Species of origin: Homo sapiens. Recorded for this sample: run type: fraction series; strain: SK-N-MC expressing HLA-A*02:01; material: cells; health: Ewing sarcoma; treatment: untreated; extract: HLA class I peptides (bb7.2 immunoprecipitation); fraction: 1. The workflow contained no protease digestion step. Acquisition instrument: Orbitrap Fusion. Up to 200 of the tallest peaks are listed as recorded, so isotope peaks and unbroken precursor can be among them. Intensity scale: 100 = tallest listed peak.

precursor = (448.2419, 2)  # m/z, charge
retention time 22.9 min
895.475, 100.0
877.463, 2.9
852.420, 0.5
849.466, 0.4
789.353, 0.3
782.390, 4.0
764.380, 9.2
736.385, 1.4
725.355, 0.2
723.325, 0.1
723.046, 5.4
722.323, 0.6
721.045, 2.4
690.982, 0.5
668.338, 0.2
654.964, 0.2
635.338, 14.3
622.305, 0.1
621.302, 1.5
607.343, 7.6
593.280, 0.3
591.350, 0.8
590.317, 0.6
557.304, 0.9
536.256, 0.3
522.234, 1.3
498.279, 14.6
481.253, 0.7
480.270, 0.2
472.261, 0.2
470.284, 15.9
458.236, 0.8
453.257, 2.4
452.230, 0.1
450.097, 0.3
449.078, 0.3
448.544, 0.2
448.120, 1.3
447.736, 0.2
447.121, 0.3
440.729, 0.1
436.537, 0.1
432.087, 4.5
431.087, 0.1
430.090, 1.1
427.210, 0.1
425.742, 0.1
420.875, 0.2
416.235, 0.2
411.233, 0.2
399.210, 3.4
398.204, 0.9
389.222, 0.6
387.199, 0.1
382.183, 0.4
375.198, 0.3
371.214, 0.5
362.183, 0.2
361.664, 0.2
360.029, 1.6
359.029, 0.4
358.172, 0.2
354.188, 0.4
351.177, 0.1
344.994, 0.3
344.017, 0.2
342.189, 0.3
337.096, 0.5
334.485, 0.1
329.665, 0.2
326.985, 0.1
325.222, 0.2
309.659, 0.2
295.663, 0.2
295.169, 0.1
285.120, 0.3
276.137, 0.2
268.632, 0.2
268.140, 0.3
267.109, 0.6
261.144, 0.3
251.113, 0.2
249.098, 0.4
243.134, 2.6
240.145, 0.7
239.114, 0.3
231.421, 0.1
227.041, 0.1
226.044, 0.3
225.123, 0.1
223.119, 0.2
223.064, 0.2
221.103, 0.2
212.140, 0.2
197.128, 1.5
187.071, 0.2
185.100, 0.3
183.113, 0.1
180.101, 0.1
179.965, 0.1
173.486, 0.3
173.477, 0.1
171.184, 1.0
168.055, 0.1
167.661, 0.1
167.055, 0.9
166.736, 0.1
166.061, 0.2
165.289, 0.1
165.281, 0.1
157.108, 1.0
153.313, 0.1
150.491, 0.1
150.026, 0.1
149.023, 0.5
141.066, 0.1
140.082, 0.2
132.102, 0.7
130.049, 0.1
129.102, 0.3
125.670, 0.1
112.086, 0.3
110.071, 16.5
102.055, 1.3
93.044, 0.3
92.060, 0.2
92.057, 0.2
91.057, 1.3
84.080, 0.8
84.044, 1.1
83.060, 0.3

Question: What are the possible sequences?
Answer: RQGGVHEL - 98%

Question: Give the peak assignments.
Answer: 132.10 [y1], 261.14 [y2], 398.20 [y3], 342.19 [b3], 399.21 [b4], 498.28 [b5], 635.34 [b6], 764.38 [b7], 243.13 [y2-H2O], 268.14 [b2-NH3], 382.18 [b4-NH3], 480.27 [b5-H2O], 481.25 [b5-NH3], 309.66 [b6-NH3 2+], 371.21 [a4], 470.28 [a5], 607.34 [a6], 736.39 [a7], 895.48 [prec], 351.18 [int. GGVH], 84.04 [imm E-H2O], 102.06 [imm E], 110.07 [imm H], 112.09 [imm R-NH3]

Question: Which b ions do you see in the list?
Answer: b3, b4, b5, b6 and b7.

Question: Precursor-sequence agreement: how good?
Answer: The m/z should be 448.2409 in theory, so the error is +2.3 ppm.

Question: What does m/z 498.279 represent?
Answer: What appears at m/z 498.279 is b5, namely the first 5 residues (RQGGV), charge 1+.

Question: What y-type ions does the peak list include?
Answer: y1, y2 and y3.